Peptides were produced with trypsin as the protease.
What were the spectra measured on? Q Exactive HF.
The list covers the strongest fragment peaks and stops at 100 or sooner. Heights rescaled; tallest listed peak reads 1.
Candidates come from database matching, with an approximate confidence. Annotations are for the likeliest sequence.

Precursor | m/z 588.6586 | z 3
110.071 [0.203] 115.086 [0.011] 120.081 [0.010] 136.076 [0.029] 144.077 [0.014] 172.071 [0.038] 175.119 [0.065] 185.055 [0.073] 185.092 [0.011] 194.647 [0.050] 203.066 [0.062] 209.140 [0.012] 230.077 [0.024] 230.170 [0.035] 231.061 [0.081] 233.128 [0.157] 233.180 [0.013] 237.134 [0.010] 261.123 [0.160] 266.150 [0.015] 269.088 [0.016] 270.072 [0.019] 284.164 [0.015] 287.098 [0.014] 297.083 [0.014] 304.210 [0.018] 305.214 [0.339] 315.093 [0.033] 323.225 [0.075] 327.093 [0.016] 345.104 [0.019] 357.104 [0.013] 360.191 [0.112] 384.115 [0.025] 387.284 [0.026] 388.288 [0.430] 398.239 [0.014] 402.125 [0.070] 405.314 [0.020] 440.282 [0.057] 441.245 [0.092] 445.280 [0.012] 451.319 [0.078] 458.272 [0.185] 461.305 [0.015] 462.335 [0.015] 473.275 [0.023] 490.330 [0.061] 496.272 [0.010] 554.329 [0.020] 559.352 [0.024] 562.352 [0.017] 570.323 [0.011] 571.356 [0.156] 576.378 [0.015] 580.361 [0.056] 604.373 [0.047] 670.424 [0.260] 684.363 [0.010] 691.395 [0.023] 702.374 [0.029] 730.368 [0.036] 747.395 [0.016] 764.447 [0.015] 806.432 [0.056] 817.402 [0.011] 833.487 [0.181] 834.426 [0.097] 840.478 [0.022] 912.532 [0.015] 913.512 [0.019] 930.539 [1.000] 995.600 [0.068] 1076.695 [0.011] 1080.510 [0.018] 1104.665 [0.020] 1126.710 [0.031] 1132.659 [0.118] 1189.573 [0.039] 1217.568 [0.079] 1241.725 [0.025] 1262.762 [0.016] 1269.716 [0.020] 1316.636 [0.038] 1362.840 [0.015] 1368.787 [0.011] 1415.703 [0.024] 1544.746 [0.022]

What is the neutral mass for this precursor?
Multiplying (m/z − 1.00728) by 3 gives a neutral mass of 1762.954 Da.

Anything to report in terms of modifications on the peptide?
Yes, the peptide has a TMTpro tag on K5.

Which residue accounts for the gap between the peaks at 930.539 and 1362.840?
The residue mass of lysine (K) with a TMTpro tag is 432.302, which matches the gap of 432.301.

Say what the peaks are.
175.119 (y1 +R), 458.272 (y4 +PSV), 571.356 (y5 +L), 670.424 (y6 +V), 833.487 (y7 +Y), 930.539 (y8 +P), 1362.840 (y9 +K(+304.21)), 231.061 (b2 +DD), 345.104 (b3 +N), 402.125 (b4 +G), 834.426 (b5 +K(+304.21)), 702.374 (b10++), 441.245 (y4-NH3), 554.329 (y5-NH3), 912.532 (y8-H2O), 913.512 (y8-NH3), 327.093 (b3-H2O), 384.115 (b4-H2O), 817.402 (b5-NH3), 203.066 (a2), 806.432 (a5), 144.077 (NG-CO internal), 172.071 (NG internal), 185.092 (PS internal), 230.077 (DN internal), 233.128 (PY-CO internal), 261.123 (PY internal), 287.098 (DNG internal), 360.191 (PYV internal), 462.335 (GK(+304.21)-CO internal), 473.275 (PYVL internal), 490.330 (GK(+304.21) internal), 604.373 (NGK(+304.21) internal), 136.076 (immonium Y), 305.214 (intact tag)

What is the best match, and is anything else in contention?
1. DDNGK(+304.21)PYVLPSVR (secure)